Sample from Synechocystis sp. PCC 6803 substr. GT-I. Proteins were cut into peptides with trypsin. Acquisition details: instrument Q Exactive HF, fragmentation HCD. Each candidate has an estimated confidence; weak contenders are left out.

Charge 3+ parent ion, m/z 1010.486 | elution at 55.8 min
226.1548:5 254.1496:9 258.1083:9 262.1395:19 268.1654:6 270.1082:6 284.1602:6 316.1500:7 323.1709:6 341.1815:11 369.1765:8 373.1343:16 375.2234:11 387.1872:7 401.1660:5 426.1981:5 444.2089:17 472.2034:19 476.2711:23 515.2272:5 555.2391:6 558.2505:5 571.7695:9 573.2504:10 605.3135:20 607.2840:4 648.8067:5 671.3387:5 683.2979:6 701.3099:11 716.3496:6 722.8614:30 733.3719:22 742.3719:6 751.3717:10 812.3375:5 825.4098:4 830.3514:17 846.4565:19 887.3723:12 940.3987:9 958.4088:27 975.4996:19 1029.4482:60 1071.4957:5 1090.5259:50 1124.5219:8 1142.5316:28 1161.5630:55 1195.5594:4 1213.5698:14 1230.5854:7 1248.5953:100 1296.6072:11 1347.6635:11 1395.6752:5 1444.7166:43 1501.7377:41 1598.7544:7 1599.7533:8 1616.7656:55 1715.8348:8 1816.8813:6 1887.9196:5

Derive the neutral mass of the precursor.
The m/z less the proton mass (1.00728), all multiplied by 3, is 3028.436 Da.

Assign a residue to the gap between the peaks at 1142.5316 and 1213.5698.
Peak-to-peak difference 71.0382; matches alanine (A), residue mass 71.0371.

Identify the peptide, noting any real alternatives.
AAN[Deamidated]DVTQEGAAIATVDGPVSADELQETLDK
Confidence in the match: 0.95

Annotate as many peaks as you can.
- 254.1496: internal GPV
- 258.1083: b3
- 262.1395: y2
- 270.1082: internal DGP
- 284.1602: internal PVS
- 316.1500: internal DVT
- 341.1815: internal GPVS
- 369.1765: internal VDGP
- 373.1343: b4
- 375.2234: y3
- 387.1872: internal ATVD
- 401.1660: internal AN[Deamidated]DV
- 444.2089: a5
- 472.2034: b5
- 476.2711: y4
- 555.2391: b6-H2O
- 573.2504: b6
- 605.3135: y5
- 683.2979: b7-H2O
- 701.3099: b7
- 716.3496: y6-NH3
- 722.8614: y13^2+
- 733.3719: y6
- 742.3719: y14-H2O^2+
- 751.3717: y14^2+
- 812.3375: b8-H2O
- 830.3514: b8
- 846.4565: y7
- 887.3723: b9
- 940.3987: b10-H2O
- 958.4088: b10
- 975.4996: y8
- 1029.4482: b11
- 1090.5259: y9
- 1124.5219: b12-H2O
- 1142.5316: b12
- 1161.5630: y10
- 1195.5594: b13-H2O
- 1213.5698: b13
- 1230.5854: y11-H2O
- 1248.5953: y11
- 1296.6072: b14-H2O
- 1347.6635: y12
- 1395.6752: b15-H2O
- 1444.7166: y13
- 1501.7377: y14
- 1598.7544: y15-H2O
- 1599.7533: y15-H2O M+1
- 1616.7656: y15
- 1715.8348: y16
- 1816.8813: y17
- 1887.9196: y18

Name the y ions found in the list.
y2, y3, y4, y5, y6, y7, y8, y9, y10, y11, y12, y13, y14, y15, y16, y17 and y18.

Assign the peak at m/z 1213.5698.
The ion at m/z 1213.5698 is b13, corresponding to the first 13 residues (AANDVTQEGAAIA), charge 1+.